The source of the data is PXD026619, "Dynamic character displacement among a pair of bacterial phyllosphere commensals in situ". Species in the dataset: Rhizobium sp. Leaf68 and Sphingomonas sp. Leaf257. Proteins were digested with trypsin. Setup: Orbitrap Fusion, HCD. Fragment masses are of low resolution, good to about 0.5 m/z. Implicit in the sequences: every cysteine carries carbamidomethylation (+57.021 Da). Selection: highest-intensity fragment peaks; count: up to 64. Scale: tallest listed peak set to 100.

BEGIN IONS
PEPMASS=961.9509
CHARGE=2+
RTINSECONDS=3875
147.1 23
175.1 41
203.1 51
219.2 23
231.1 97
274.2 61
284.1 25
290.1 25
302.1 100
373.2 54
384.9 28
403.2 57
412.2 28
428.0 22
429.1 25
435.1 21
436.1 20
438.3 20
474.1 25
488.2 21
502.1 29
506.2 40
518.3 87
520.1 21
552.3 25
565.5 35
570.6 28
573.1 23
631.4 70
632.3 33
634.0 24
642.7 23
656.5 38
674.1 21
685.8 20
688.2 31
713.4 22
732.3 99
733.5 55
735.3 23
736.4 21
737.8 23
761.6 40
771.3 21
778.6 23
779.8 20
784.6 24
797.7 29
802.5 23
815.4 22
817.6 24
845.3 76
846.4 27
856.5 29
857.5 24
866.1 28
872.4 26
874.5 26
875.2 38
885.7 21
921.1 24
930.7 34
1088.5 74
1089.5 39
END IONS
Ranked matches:
* TEAAM(ox)TDVQDLTLDEVR (99%)
Modified residues: oxidation on M5
Calculated monoisotopic mass: 1921.8939 Da
Matched intensity: 49%
Bond coverage: 11 of 16
Precursor neutral mass: 1921.887 Da
Residues the ladder does not order: T1-E2, T6-V8, Q9-D10, E15-V16
Interpreted peaks:
175.1,y1
403.2,y3
518.3,y4
631.4,y5
732.3,y6
845.3,y7
1088.5,y9
231.1,b2
302.1,b3
373.2,b4
520.1,b5
284.1,b3-H2O
502.1,b5-H2O
203.1,a2
274.2,y2 or a3
632.3,y5 M+1
733.5,y6 M+1
846.4,y7 M+1
1089.5,y9 M+1